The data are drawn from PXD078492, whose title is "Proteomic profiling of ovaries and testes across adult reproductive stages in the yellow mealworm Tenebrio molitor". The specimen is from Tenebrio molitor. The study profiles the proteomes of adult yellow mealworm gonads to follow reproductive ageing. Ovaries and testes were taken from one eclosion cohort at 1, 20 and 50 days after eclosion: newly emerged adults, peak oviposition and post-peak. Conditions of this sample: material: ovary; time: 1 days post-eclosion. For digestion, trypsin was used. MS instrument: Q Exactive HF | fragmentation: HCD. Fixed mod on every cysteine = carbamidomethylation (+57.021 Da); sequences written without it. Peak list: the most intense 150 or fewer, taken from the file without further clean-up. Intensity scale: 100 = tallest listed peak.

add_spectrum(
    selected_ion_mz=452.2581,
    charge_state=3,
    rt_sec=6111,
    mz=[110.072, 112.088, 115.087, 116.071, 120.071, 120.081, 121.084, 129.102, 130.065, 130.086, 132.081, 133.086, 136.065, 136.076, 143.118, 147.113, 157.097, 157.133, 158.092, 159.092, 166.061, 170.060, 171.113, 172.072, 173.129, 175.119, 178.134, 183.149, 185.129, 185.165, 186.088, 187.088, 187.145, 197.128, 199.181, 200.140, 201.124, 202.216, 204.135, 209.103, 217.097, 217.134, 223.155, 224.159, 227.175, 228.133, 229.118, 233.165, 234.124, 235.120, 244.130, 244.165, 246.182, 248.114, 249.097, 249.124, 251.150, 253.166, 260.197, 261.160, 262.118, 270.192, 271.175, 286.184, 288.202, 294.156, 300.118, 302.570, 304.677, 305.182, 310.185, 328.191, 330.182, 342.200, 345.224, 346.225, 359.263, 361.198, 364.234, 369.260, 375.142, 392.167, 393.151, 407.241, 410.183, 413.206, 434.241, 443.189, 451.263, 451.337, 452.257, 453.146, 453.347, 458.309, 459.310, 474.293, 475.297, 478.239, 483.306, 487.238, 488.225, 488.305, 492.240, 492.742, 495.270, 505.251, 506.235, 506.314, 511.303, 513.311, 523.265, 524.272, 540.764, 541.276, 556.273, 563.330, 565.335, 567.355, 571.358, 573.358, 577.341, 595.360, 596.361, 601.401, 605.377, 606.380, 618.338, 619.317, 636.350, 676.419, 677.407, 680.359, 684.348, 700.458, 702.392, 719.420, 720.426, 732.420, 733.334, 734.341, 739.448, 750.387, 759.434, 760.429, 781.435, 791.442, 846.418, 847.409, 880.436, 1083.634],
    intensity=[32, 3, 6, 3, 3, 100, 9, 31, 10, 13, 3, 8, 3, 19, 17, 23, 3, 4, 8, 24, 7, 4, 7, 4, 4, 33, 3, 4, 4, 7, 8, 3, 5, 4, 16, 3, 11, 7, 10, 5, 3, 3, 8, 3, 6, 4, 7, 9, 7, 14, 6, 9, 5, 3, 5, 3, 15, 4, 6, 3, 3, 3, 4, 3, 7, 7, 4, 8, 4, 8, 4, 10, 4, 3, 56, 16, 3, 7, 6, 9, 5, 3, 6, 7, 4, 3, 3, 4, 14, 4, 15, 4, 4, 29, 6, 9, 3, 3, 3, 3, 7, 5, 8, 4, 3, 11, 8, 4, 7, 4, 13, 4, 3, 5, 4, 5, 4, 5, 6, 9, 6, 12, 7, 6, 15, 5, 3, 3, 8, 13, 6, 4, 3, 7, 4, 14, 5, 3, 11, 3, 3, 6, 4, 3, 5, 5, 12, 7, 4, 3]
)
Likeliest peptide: QHGSLLNFLGLR
Reliability: 99%
Runners-up: nothing close
Modified residues: none | Precursor error: +0.6 ppm | Matched intensity: 37% | Bond coverage: 8 of 11 | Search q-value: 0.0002 | Observed mass: 1353.752 Da
Marked peaks: H immonium at 110.072; R-NH3 immonium at 112.088; F immonium at 120.081; F immonium isotope at 121.084; y1-NH3 at 158.092; y1 at 175.119; b2-H2O at 248.114; b2-NH3 at 249.097; y2-H2O at 270.192; y2-NH3 at 271.175; y2 at 288.202; y3 at 345.224; y3 isotope at 346.225; b4-H2O at 392.167; b4-NH3 at 393.151; b4 at 410.183; precursor+++ at 452.257; y4 at 458.309; y4 isotope at 459.310; a5 at 495.270; b5-H2O at 505.251; b5-NH3 at 506.235; b5 at 523.265; b5 isotope at 524.272; y5 at 605.377; y5 isotope at 606.380; b6-H2O at 618.338; b6-NH3 at 619.317; b6 at 636.350; y6-NH3 at 702.392; y6 at 719.420; y6 isotope at 720.426; b7 at 750.387; b8-NH3 at 880.436